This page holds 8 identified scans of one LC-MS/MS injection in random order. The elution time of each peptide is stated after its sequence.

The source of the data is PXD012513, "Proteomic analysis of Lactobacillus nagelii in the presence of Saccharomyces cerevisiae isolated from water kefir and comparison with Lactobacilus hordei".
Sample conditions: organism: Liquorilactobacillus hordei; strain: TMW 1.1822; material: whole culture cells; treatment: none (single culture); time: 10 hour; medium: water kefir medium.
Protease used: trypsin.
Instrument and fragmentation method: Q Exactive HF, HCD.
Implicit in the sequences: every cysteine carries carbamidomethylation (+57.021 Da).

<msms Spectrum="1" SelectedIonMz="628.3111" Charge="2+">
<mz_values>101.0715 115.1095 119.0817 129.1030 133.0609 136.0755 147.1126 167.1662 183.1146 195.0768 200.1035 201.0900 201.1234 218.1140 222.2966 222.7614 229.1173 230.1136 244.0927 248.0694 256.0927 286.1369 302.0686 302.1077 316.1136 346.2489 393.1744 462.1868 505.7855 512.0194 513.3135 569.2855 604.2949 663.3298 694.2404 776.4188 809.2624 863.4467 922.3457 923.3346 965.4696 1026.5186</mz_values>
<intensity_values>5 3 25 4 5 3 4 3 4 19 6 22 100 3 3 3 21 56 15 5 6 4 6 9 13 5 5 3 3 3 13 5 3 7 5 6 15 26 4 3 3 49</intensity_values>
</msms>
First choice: TQYSLSDDAKK [confident, 99%]
Ion assignments: 230.1136 -> b2 | 1026.5186 -> y9 | 863.4467 -> y8 | 663.3298 -> y6 | 776.4188 -> y7 | 101.0715 -> immonium Q | 569.2855 -> y10-17^2+ | 393.1744 -> b3 | 346.2489 -> y3 | 147.1126 -> y1 | 129.1030 -> y1-18 | 136.0755 -> immonium Y
RT: 31.2 min

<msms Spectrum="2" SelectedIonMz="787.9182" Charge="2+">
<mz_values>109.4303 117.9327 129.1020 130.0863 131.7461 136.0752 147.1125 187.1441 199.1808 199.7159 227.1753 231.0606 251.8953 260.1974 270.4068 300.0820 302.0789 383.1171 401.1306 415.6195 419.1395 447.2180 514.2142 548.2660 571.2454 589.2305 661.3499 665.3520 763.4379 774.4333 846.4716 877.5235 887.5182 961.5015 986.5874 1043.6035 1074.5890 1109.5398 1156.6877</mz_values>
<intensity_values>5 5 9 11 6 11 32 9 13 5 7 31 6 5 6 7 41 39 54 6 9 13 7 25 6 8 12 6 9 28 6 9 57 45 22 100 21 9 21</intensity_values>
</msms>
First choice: DDSTIGVIILTGAGDK [confident, 99%]
Ion assignments: 1043.6035 -> y11 | 887.5182 -> y9 | 401.1306 -> b4-18 | 147.1125 -> y1 | 231.0606 -> b2 | 774.4333 -> y8 | 548.2660 -> y6 | 986.5874 -> y10 | 1156.6877 -> y12 | 199.1808 -> int(II-28) | 447.2180 -> y5 | 661.3499 -> y7 | 130.0863 -> y1-17 | 419.1395 -> b4 | 129.1020 -> y1-18 | 300.0820 -> b3-18 | 227.1753 -> int(II) | 514.2142 -> b5-18
RT: 97.7 min

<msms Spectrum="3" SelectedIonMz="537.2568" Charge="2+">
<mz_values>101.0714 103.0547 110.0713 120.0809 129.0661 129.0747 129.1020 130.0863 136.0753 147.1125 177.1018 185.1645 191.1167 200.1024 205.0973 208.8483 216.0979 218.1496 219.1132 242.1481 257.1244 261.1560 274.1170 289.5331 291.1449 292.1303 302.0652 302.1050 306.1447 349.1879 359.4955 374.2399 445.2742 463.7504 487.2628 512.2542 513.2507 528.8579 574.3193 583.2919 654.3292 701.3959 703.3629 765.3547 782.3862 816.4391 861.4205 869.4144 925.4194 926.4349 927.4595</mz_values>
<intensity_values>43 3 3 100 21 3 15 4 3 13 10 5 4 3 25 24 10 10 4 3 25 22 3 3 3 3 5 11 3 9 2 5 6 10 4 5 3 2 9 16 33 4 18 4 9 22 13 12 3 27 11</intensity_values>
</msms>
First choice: FGSQAAYMAK [confident, 99%]
Ion assignments: 120.0809 -> immonium F | 101.0714 -> immonium Q | 654.3292 -> y6 | 926.4349 -> y9 | 205.0973 -> b2 | 583.2919 -> y5 | 129.1020 -> y1-18 | 147.1125 -> y1 | 869.4144 -> y8 | 177.1018 -> a2 | 218.1496 -> y2 | 216.0979 -> int(SQ) | 782.3862 -> y7 | 349.1879 -> y3 | 512.2542 -> y4 | 130.0863 -> y1-17 | 765.3547 -> y7-17 | 200.1024 -> int(QA) | 274.1170 -> b3-18 | 292.1303 -> b3 | 306.1447 -> int(AAY) | 136.0753 -> immonium Y
Another precursor seems to contribute: GAQLEEAINK (2+), giving 129.0661 -> b2 | 257.1244 -> b3 | 261.1560 -> y2 | 374.2399 -> y3 | 445.2742 -> y4 | 574.3193 -> y5 | 703.3629 -> y6
RT: 44.9 min

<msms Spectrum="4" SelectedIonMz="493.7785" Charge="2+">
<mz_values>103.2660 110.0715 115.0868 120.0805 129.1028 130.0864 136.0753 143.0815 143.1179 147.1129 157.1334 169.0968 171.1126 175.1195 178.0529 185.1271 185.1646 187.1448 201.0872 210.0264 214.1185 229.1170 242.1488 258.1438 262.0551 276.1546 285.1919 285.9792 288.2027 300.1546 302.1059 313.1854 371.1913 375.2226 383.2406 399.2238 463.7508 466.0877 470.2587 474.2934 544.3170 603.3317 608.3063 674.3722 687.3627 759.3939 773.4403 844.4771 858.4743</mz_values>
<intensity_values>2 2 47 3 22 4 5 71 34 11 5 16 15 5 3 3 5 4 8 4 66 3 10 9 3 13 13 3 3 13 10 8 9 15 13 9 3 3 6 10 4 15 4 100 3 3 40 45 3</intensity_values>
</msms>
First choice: AAAVAEVVEK [confident, 99%]
Ion assignments: 674.3722 -> y6 | 143.0815 -> b2 | 214.1185 -> b3 | 115.0868 -> a2 | 844.4771 -> y8 | 773.4403 -> y7 | 143.1179 -> int(AV-28) | 129.1028 -> y1-18 | 171.1126 -> int(AV) | 375.2226 -> y3 | 603.3317 -> y5 | 276.1546 -> y2 | 285.1919 -> a4 | 300.1546 -> int(VAE) | 147.1129 -> y1 | 242.1488 -> int(AAV) | 474.2934 -> y4 | 258.1438 -> y2-18 | 371.1913 -> int(AVAE) | 399.2238 -> int(VAEV) | 313.1854 -> b4 | 201.0872 -> int(AE) | 130.0864 -> y1-17 | 229.1170 -> int(EV)
RT: 41.8 min

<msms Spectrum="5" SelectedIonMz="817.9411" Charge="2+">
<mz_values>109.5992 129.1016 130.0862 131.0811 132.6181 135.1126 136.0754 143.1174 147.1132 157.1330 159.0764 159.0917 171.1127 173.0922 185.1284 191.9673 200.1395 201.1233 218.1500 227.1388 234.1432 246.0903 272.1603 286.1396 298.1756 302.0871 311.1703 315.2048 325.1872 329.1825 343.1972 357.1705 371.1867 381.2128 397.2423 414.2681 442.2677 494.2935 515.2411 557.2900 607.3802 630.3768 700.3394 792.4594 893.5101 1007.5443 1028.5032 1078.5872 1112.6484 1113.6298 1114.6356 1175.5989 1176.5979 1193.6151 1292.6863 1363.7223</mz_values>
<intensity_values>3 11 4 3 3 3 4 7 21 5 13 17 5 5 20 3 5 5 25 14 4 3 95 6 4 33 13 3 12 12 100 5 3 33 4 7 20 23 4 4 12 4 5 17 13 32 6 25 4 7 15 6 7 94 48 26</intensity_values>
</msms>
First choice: SAIAVDANTGQILYAK [confident, 99%]
Ion assignments: 343.1972 -> b4 | 272.1603 -> b3 | 1193.6151 -> y11 | 1292.6863 -> y12 | 381.2128 -> y3 | 1007.5443 -> y9 | 1363.7223 -> y13 | 1078.5872 -> y10 | 218.1500 -> y2 | 494.2935 -> y4 | 147.1132 -> y1 | 185.1284 -> int(AI) | 442.2677 -> b5 | 792.4594 -> y7 | 893.5101 -> y8 | 159.0764 -> b2 | 325.1872 -> b4-18 | 607.3802 -> y5 | 129.1016 -> y1-18 | 414.2681 -> a5 | 143.1174 -> int(AV-28) | 1176.5979 -> y11-17 | 1028.5032 -> b11 | 1175.5989 -> y11-18 | 286.1396 -> int(AVD) | 171.1127 -> int(AV) | 157.1330 -> int(AI-28) | 200.1395 -> y2-18 | 201.1233 -> y2-17 | 130.0862 -> y1-17 | 557.2900 -> b6 | 136.0754 -> immonium Y | 315.2048 -> a4 | 131.0811 -> a2
RT: 75.0 min

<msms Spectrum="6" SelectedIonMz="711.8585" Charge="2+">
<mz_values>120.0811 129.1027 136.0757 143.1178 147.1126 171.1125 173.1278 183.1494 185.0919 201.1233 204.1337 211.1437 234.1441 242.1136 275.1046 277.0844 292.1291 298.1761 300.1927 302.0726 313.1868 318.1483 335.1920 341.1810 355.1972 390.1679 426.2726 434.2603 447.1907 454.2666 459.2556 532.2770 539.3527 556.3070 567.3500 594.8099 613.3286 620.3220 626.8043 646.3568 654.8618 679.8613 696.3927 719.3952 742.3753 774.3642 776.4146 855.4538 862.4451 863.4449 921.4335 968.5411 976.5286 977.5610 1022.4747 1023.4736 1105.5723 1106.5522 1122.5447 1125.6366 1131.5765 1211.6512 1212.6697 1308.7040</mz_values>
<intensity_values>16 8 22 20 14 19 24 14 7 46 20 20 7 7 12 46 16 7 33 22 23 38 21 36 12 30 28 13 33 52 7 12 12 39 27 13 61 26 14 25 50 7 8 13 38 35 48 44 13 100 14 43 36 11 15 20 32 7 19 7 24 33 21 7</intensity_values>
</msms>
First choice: AVM(ox)ELSGVADVTSK [confident, 99%]
Ion assignments: 863.4449 -> y9 | 776.4146 -> y8 | 318.1483 -> b3 | 976.5286 -> y10 | 447.1907 -> b4 | 1105.5723 -> y11 | 390.1679 -> int(M(ox)EL) | 620.3220 -> y6 | 335.1920 -> y3 | 143.1178 -> a2 | 171.1125 -> b2 | 626.8043 -> y12^2+ | 147.1126 -> y1 | 434.2603 -> y4 | 594.8099 -> y12-64^2+ | 719.3952 -> y7 | 129.1027 -> y1-18 | 234.1441 -> y2 | 679.8613 -> prec-64^2+
Another precursor seems to contribute: IPSGVLLEGPPGTGK (2+), giving 204.1337 -> y2 | 211.1437 -> b2 | 298.1761 -> b3 | 355.1972 -> b4 | 454.2666 -> b5 | 459.2556 -> y5 | 556.3070 -> y6 | 567.3500 -> b6 | 613.3286 -> y7 | 742.3753 -> y8 | 855.4538 -> y9 | 968.5411 -> y10
RT: 74.8 min

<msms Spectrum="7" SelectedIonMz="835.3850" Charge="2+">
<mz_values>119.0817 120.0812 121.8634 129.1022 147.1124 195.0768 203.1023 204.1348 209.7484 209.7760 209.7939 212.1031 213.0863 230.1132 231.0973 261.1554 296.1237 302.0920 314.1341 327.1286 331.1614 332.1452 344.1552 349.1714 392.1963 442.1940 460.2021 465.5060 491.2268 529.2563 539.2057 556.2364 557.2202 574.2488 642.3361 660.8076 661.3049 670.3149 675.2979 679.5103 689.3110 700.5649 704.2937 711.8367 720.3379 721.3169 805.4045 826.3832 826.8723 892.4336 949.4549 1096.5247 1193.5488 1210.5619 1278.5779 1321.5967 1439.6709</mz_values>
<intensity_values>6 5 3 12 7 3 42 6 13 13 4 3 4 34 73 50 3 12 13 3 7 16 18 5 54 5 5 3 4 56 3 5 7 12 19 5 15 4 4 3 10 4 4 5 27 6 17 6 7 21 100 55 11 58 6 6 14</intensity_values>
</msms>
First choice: TETQNFGSYLHMGGK [confident, 99%]
Ion assignments: 949.4549 -> y9 | 231.0973 -> b2 | 1210.5619 -> y11 | 529.2563 -> y5 | 1096.5247 -> y10 | 392.1963 -> y4 | 261.1554 -> y3 | 203.1023 -> a2 | 230.1132 -> int(TQ) | 720.3379 -> y13^2+ | 892.4336 -> y8 | 642.3361 -> y6 | 344.1552 -> int(TQN) | 805.4045 -> y7 | 332.1452 -> b3 | 661.3049 -> y12-17^2+ | 1439.6709 -> y13 | 314.1341 -> b3-18 | 129.1022 -> y1-18 | 574.2488 -> b5 | 1193.5488 -> y11-17 | 557.2202 -> b5-17 | 147.1124 -> y1 | 826.8723 -> prec-17^2+ | 721.3169 -> b6 | 1321.5967 -> y12-17 | 1278.5779 -> b11 | 826.3832 -> prec-18^2+ | 204.1348 -> y2 | 660.8076 -> y12-18^2+ | 442.1940 -> b4-18 | 711.8367 -> y13-17^2+ | 460.2021 -> b4 | 556.2364 -> b5-18 | 120.0812 -> immonium F | 491.2268 -> int(TQNF) | 213.0863 -> b2-18 | 704.2937 -> b6-17 | 212.1031 -> int(TQ-18)
RT: 71.2 min

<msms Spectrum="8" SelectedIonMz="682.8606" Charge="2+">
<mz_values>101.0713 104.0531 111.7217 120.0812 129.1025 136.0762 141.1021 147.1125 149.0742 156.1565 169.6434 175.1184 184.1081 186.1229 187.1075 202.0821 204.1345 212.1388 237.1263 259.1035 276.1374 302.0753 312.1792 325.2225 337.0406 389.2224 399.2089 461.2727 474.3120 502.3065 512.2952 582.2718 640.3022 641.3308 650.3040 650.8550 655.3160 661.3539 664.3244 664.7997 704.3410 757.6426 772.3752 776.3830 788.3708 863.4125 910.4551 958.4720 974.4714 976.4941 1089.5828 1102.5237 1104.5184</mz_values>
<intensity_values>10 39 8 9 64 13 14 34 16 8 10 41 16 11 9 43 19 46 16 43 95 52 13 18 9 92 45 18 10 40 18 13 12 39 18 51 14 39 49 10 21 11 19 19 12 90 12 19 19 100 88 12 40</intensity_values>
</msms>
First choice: M(ox)KLLSDAEGSLGK [confident, 99%]
Ion assignments: 976.4941 -> y10 | 276.1374 -> b2 | 389.2224 -> b3 | 863.4125 -> y9 | 1089.5828 -> y11 | 129.1025 -> y1-18 | 212.1388 -> b2-64 | 502.3065 -> b4 | 661.3539 -> y7 | 104.0531 -> immonium M | 147.1125 -> y1 | 204.1345 -> y2 | 776.3830 -> y8 | 325.2225 -> b3-64 | 461.2727 -> y5 | 186.1229 -> y2-18 | 474.3120 -> a4 | 187.1075 -> y2-17
RT: 52.3 min